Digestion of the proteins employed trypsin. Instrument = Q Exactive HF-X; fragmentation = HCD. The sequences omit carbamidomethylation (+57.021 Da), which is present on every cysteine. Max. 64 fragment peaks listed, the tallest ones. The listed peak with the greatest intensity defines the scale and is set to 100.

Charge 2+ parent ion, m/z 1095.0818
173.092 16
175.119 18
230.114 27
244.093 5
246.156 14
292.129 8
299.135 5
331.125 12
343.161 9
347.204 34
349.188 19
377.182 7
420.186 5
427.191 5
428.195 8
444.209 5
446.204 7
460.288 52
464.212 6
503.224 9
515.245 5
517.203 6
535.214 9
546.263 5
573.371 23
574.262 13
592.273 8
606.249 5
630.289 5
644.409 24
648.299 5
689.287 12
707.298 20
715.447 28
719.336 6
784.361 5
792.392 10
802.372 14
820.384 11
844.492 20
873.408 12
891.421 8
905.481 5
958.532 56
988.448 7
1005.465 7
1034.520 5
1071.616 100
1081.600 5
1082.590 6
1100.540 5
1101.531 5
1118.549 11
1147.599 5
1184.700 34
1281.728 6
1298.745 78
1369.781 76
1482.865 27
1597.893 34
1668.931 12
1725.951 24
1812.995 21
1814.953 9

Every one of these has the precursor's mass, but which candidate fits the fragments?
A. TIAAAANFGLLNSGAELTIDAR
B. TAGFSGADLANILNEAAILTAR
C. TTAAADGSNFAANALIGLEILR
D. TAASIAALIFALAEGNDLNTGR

(B)

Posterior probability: 99%
Ion assignments: y1 175.119, y2 246.156, y3 347.204, y4 460.288, y5 573.371, y6 644.409, y7 715.447, y8 844.492, y9 958.532, y10 1071.616, y11 1184.700, y12 1298.745, y13 1369.781, y14 1482.865, y15 1597.893, y16 1668.931, y17 1725.951, y18 1812.995, b2 173.092, b3 230.114, b4 377.182, b5 464.212, b7 592.273, b8 707.298, b9 820.384, b10 891.421, b11 1005.465, b12 1118.549, y12-17 1281.728, b5-18 446.204, b6-18 503.224, b7-18 574.262, b8-18 689.287, b9-18 802.372, b10-18 873.408, b12-18 1100.540, b12-17 1101.531, a4 349.188, a9 792.392, internal-NE 244.093, internal-GFS 292.129, internal-SGAD 331.125